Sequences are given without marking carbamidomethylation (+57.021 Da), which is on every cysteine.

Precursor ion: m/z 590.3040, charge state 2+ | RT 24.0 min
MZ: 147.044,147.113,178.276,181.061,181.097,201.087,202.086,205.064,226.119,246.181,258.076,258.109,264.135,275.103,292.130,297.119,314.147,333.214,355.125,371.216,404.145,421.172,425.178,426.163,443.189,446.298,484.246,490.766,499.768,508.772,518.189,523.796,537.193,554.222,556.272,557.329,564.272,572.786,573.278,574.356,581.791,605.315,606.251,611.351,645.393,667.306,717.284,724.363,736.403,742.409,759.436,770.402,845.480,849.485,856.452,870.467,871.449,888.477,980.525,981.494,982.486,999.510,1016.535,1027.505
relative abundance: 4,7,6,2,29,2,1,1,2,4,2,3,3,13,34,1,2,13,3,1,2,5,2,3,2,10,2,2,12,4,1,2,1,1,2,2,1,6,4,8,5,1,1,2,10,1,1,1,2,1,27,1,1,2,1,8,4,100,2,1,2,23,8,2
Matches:
1. YQENAQLSVK (secure)
Modifications: none | Elemental formula: C51H82N14O18 | Error: +0.3 ppm | Order taken from the database: none
Assignments:
y_1 147.113
y_2 246.181
y_3 333.214
y_4 446.298
y_5 574.356
y_6 645.393
y_7 759.436
y_8 888.477
y_9 1016.535
y_9^2+ 508.772
b_2 292.130
b_3 421.172
b_5 606.251
y_5-NH3 557.329
y_7-NH3 742.409
y_7-H2O^2+ 371.216
y_8-H2O 870.467
y_8-NH3 871.449
y_9-NH3 999.510
y_9-H2O^2+ 499.768
b_2-NH3 275.103
b_3-NH3 404.145
b_4-NH3 518.189
b_6-NH3 717.284
a_2 264.135
prec-NH3^2+ 581.791
int QE 258.109
int NAQ 314.147
int QENA 443.189

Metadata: The study covers Homo sapiens and Mus musculus. The study asks how the dioxygenase JMJD5 acts on its targets and identifies arginine hydroxylation of ISY1, which then inhibits PRMT6. These runs analyse ISY1 in the presence of wild-type or catalytically dead JMJD5, in triplicate, presumably to detect the JMJD5-dependent hydroxylation. Conditions of this sample: genotype: JMJD5 wild type. Protease for the digest: trypsin. These are HCD spectra acquired on Orbitrap Fusion Lumos.